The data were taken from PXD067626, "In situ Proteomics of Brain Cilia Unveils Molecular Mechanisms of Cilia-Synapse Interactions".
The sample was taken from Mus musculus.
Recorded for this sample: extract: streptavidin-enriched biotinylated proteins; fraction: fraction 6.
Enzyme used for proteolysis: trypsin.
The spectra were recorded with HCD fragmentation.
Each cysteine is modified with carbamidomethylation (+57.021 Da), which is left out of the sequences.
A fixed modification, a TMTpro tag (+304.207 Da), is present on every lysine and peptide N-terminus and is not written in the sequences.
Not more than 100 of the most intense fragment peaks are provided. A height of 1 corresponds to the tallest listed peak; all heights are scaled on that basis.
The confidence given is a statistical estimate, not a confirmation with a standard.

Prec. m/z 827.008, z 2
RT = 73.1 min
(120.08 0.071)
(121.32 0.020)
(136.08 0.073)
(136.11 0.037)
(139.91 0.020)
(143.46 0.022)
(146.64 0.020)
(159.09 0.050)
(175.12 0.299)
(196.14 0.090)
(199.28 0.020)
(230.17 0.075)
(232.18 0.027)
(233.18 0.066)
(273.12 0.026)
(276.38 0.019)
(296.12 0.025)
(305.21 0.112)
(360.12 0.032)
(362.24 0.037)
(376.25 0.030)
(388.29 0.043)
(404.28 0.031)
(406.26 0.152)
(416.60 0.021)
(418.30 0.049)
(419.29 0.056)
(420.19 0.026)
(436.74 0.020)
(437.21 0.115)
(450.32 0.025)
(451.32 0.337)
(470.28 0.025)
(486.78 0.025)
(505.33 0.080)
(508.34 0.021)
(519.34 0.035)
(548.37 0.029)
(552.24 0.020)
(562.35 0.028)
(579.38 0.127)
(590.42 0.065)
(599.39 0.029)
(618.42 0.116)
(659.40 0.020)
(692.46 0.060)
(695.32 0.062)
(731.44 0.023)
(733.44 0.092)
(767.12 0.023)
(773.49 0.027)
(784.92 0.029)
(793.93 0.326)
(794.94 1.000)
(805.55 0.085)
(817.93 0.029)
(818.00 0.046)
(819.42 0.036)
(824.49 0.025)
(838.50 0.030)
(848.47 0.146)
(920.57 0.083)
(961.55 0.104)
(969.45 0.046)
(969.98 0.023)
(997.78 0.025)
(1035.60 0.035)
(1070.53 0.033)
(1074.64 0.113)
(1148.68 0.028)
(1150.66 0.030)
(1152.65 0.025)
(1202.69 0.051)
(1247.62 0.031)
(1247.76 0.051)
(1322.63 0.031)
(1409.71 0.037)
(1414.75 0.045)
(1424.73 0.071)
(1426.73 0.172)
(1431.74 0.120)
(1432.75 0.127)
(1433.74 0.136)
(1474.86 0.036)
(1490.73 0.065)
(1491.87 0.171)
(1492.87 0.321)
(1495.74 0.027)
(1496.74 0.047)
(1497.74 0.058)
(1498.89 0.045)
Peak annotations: 451.32 y1 +K, 579.38 y2 +Q, 692.46 y3 +I, 805.55 y4 +L, 920.57 y5 +D, 1035.60 y6 +D, 1148.68 y7 +I, 1247.76 y8 +V, 406.26 b1 +T, 505.33 b2 +V, 618.42 b3 +I, 733.44 b4 +D, 848.47 b5 +D, 961.55 b6 +L, 1074.64 b7 +I, 1202.69 b8 +Q, 562.35 y2-NH3, 590.42 a3, 818.00 precursor-H2O^2+, 305.21 tag ion
Candidate: TVIDDLIQK
Confidence: almost certain
Monoisotopic mass: 1652.0006 Da
Explained intensity: 28%
Cleavages seen: 8 of 8
Protein match: Cytoplasmic dynein 2 heavy chain 1 (Dync2h1, Q45VK7)
Organism: Mus musculus
Neutral mass: 1652.001 Da